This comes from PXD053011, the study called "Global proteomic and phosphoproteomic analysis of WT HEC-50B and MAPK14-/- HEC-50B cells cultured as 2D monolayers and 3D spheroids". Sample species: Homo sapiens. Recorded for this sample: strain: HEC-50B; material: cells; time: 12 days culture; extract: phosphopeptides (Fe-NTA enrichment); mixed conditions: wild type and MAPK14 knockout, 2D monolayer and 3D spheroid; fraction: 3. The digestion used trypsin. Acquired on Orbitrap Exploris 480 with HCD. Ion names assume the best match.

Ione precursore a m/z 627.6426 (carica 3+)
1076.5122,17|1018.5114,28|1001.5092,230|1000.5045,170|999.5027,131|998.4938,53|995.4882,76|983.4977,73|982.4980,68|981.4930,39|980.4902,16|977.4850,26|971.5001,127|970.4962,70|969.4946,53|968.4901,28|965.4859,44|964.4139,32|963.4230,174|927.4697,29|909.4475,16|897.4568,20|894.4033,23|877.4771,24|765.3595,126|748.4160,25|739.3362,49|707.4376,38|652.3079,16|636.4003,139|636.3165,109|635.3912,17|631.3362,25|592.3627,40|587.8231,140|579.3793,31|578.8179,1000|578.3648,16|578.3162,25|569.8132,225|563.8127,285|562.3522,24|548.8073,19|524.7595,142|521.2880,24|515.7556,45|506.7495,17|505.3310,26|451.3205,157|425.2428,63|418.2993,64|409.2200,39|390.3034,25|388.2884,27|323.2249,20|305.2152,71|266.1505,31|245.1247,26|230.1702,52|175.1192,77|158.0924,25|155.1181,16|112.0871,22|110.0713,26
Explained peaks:
  451.32 y1 +K[TMTpro]
  579.38 y2 +Q
  636.40 y3 +G
  707.44 y4 +A
  521.29 b2 +[TMTpro]-SE
  636.32 b3 +D
  765.36 b4 +E
  894.40 b5 +E
  562.35 y2-NH3
  970.50 y6-NH3
  963.42 b6-H3PO4
  1076.51 b7-H3PO4
  305.22 tag ion
Best hit: [TMTpro]-SEDEES[Phospho]LAGQK[TMTpro] (0.99)
PTMs: a TMTpro tag on the N-terminus, phosphorylation on S6 and a TMTpro tag on K11; Calculated mass: 1879.9061 Da; Explained intensity: 20%; Bonds covered: 8 of 10; Taxon: Homo sapiens; Observed mass: 1879.906 Da; Residues the ladder does not order: S1-E2, S6-L7